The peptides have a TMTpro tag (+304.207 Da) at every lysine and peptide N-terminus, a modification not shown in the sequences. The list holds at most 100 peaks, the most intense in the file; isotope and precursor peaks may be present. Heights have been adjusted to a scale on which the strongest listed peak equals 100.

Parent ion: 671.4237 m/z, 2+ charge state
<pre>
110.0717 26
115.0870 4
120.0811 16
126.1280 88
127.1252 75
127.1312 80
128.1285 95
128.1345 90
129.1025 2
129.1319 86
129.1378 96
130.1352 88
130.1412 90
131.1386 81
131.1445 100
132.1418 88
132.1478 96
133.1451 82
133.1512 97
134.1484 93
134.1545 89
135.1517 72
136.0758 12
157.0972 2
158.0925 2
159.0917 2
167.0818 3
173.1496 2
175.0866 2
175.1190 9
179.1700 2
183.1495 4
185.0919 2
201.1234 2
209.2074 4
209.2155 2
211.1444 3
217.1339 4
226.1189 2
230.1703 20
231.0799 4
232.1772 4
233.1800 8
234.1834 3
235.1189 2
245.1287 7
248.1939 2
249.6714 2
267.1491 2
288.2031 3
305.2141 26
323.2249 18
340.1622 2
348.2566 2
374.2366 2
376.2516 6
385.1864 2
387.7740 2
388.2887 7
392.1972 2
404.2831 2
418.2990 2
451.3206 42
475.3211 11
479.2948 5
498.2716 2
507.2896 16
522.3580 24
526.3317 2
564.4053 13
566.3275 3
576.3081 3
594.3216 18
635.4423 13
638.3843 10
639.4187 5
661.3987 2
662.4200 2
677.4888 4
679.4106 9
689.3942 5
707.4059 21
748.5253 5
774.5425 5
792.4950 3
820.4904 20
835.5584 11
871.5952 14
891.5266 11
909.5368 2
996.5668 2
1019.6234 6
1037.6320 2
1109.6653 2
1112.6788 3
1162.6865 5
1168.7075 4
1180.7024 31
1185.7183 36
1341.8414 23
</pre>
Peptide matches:
#1 MASLLAK: fairly high
Mods: only the fixed ones
Molecular formula: C48[13C]14H110N10[15N]4O15S
Calculated monoisotopic mass: 1340.8347 Da
Precursor error: -1.4 ppm
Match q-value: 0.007
Taxon: Homo sapiens
Neutral mass: 1340.833 Da
Stretches of unproven order: M1-A2
Ion assignments:
m/z 126.1280: reporter
m/z 127.1252: reporter
m/z 127.1312: reporter
m/z 128.1285: reporter
m/z 128.1345: reporter
m/z 129.1319: reporter
m/z 129.1378: reporter
m/z 130.1352: reporter
m/z 130.1412: reporter
m/z 131.1386: reporter
m/z 131.1445: reporter
m/z 132.1418: reporter
m/z 132.1478: reporter
m/z 133.1451: reporter
m/z 133.1512: reporter
m/z 134.1484: reporter
m/z 134.1545: reporter
m/z 135.1517: reporter
m/z 305.2141: cleaved tag
m/z 451.3206: y1
m/z 479.2948: a2
m/z 507.2896: b2
m/z 522.3580: y2
m/z 566.3275: a3
m/z 576.3081: b3-H2O
m/z 594.3216: b3
m/z 635.4423: y3
m/z 662.4200: precursor-H2O++
m/z 679.4106: a4
m/z 689.3942: b4-H2O
m/z 707.4059: b4
m/z 748.5253: y4
m/z 792.4950: a5
m/z 820.4904: b5
m/z 835.5584: y5
m/z 891.5266: b6
m/z 1341.8414: precursor

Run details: Biological source: Homo sapiens. Proteins were digested with trypsin. Mass spectrometer: Q Exactive HF-X. Note that fragments of known charge are reported as if singly charged.